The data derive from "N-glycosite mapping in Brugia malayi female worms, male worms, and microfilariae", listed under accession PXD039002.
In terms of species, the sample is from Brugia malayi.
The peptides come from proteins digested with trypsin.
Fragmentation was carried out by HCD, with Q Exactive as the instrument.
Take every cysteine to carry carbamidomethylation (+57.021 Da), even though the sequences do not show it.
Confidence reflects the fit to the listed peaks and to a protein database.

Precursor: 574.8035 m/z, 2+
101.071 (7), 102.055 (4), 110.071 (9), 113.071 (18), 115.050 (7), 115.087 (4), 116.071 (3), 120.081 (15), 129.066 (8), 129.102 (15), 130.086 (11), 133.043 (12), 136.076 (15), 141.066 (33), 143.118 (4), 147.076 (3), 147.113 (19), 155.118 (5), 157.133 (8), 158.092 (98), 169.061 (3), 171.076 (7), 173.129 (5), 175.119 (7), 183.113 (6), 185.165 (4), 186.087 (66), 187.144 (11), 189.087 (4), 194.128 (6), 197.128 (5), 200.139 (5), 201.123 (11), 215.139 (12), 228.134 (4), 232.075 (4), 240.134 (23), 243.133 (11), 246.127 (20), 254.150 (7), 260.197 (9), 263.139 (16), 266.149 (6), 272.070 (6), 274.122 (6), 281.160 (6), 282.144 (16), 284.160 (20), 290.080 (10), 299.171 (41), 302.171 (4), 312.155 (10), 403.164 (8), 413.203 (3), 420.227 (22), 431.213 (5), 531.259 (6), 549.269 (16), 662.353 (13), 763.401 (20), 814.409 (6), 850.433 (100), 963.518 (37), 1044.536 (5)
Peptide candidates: {"NAISTLECLK": "99%"}
PTMs: only the fixed ones
Elemental formula: C48H85N13O17S
Bond coverage: 8 of 9
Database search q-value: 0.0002
Protein: BMA-UNC-37, isoform b (bma-unc-37, A0A0I9NBE0)
Position in protein: 395-404
Neutral mass: 1147.592 Da
Order not fixed by the main ion series: N1-A2
Peak assignments:
ion	m/z
y(7)	850.433
a(2)	158.092
b(2)	186.087
b(3)	299.171
y(8)	963.518
y(3)	420.227
int CL-CO	246.127
y(6)	763.401
int IST-H2O	284.160
y(1)	147.113
y(4)	549.269
b(3)-NH3	282.144
y(1)-H2O	129.102
y(5)	662.353
int TL	215.139
immonium C(cam)	133.043
int LE	243.133
y(1)-NH3	130.086
int IS	201.123
int TL-CO	187.144
int EC	290.080
y(2)	260.197
int LEC	403.164
int ST-H2O	171.076
b(3)-H2O	281.160
int IS-H2O	183.113
int CL	274.122
int EC-H2O	272.070
y(4)-H2O	531.259
int IS-CO	173.129
int TL-H2O	197.128
int STLE	431.213
int ST	189.087
immonium E	102.055
int IST	302.171
b(2)-NH3	169.061